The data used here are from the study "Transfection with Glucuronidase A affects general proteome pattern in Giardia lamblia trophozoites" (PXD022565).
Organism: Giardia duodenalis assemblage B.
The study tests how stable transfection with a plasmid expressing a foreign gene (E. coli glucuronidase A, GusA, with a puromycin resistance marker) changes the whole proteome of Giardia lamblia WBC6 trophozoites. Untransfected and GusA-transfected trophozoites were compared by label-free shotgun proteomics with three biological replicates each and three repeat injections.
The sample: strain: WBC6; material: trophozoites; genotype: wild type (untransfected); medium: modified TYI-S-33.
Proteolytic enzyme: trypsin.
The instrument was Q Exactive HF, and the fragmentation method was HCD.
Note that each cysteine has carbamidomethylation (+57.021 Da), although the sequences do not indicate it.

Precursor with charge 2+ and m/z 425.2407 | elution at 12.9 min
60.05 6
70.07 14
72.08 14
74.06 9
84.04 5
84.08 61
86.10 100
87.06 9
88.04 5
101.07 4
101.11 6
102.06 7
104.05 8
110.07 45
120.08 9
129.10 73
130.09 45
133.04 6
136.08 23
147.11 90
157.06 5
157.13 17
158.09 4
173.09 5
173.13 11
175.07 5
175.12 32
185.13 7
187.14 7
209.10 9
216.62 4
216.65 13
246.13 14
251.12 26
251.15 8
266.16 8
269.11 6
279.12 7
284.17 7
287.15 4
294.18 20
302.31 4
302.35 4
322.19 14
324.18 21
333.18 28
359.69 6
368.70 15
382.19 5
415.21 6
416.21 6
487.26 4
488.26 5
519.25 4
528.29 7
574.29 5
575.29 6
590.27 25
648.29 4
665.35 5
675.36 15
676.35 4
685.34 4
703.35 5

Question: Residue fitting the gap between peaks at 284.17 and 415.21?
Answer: With a residue mass of 131.04, methionine (M) matches the gap of 131.04.

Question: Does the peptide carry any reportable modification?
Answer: Nope.

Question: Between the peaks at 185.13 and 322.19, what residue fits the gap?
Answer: The peaks are 137.06 apart, matching histidine (H) with residue mass 137.06.

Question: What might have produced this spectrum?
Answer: LAHLMHK
Assignment confidence: confident, 99%
Could also be: none close

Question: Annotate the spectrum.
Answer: imm(L/I) 86.10 | y1 147.11 | y1-18 129.10 | imm(K-17) 84.08 | imm(H) 110.07 | y1-17 130.09 | y5(2+) 333.18 | a2 157.13 | y6(2+) 368.70 | b3 322.19 | int(AH) 209.10 | int(HL) 251.15 | imm(M) 104.05 | y2-18 266.16 | b2 185.13 | y2 284.17 | y4 528.29 | imm(K) 101.11 | y3 415.21 | int(MH) 269.11 | y5 665.35 | int(HLM) 382.19 | int(HLMH) 519.25

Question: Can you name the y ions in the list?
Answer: y1, y2, y3, y4, y5 and y6.

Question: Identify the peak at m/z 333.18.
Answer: Ion: y5(2+). m/z: 333.18. Corresponds to the last 5 residues (HLMHK), charge 2+.

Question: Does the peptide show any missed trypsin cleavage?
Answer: No missed sites.